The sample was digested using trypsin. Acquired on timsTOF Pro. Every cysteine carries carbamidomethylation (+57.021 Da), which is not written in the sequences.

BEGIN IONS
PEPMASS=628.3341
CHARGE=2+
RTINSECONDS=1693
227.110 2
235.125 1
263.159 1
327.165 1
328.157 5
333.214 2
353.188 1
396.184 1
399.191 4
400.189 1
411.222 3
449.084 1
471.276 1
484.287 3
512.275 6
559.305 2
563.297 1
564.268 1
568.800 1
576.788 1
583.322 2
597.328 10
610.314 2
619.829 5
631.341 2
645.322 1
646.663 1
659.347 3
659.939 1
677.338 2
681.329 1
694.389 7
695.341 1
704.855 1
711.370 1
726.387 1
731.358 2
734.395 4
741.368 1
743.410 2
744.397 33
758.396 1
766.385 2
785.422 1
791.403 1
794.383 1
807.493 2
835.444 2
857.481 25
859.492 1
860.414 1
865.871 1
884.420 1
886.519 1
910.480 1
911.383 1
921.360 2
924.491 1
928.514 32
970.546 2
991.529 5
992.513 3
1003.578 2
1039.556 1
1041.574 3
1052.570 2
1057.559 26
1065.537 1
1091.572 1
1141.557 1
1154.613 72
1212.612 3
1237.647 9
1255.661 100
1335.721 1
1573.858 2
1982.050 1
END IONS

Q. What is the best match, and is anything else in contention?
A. {"TPEAIFTYSVK": "very high"}

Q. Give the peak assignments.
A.
* 1255.66 = precursor
* 1154.61 = y10
* 744.40 = y6
* 928.51 = y8
* 1057.56 = y9
* 857.48 = y7
* 597.33 = y5
* 512.28 = b5
* 328.16 = b3
* 619.83 = precursor-NH3++
* 399.19 = b4
* 659.35 = b6
* 333.21 = y3
* 568.80 = y10-H2O++
* 1039.56 = y9-H2O
* 726.39 = y6-H2O

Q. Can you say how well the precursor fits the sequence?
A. theoretical_mz=628.3321; error=+3.2 ppm.

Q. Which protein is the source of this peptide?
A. Transmembrane 9 superfamily member (AM588_10008000, A0A0W8D6U8), residues 173 to 183 (shared; other genes: 4).

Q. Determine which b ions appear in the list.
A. b3, b4, b5 and b6.